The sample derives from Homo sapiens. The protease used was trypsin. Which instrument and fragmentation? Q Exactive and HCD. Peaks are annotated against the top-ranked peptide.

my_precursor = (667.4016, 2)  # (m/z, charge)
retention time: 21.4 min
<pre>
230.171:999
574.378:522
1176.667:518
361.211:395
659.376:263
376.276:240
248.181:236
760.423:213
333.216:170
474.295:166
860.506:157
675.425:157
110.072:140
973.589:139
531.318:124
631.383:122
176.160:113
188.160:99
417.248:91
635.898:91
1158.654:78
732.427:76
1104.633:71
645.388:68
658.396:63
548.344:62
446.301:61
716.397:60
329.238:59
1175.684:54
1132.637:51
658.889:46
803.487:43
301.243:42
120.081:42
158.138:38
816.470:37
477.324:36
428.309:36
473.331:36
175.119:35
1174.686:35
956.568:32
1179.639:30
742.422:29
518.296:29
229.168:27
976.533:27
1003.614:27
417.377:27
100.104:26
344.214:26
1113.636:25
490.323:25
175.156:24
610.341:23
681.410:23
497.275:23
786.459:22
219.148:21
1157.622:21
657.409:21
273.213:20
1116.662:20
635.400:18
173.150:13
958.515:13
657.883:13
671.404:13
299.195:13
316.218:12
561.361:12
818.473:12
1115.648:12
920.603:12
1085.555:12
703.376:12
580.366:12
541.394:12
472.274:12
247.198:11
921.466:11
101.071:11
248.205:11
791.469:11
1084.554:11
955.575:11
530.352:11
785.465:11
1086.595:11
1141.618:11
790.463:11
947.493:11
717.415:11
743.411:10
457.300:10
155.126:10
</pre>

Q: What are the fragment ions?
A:
101.071 → imm. Q
230.171 → intact tag
333.216 → a1
361.211 → b1
376.276 → y1
446.301 → a2
474.295 → b2
477.324 → y2
531.318 → b3
574.378 → y3
631.383 → a4
657.409 → y4-H2O
658.396 → precursor-H2O++
658.889 → precursor-NH3++
659.376 → b4
675.425 → y4
732.427 → a5
760.423 → b5
786.459 → y5-NH3
803.487 → y5
860.506 → y6
955.575 → y7-H2O
956.568 → y7-NH3
958.515 → b7
973.589 → y7

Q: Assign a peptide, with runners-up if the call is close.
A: [TMT6plex]-MLGQTPTK[TMT6plex]
Match probability: 0.99